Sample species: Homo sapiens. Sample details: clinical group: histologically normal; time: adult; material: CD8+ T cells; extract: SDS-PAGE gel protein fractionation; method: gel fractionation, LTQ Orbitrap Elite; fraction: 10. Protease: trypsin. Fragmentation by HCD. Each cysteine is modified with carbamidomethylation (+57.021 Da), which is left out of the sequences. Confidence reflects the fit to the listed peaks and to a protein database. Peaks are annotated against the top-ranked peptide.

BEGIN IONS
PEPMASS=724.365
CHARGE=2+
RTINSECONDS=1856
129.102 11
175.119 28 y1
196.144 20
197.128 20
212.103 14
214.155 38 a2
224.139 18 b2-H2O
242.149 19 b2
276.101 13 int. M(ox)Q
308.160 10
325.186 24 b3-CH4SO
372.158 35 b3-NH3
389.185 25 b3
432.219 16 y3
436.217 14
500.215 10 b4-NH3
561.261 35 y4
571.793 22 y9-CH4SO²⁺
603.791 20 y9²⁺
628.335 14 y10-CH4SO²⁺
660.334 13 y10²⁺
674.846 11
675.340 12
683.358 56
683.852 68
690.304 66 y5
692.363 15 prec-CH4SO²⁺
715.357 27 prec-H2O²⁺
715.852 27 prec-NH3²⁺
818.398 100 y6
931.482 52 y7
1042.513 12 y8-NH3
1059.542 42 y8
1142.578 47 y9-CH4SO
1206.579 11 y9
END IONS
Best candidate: QLM(ox)QLKEEQER, probability 0.99
Modifications: oxidation on M3; Chemical formula: C59H102N18O22S; Calculated monoisotopic mass: 1446.7137 Da; Intensity explained: 76%; Backbone bonds with an ion: 9 of 10; From protein: Differentially expressed in FDCP 6 homolog (DEF6, Q9H4E7); Order not fixed by the main ion series: Q9-E10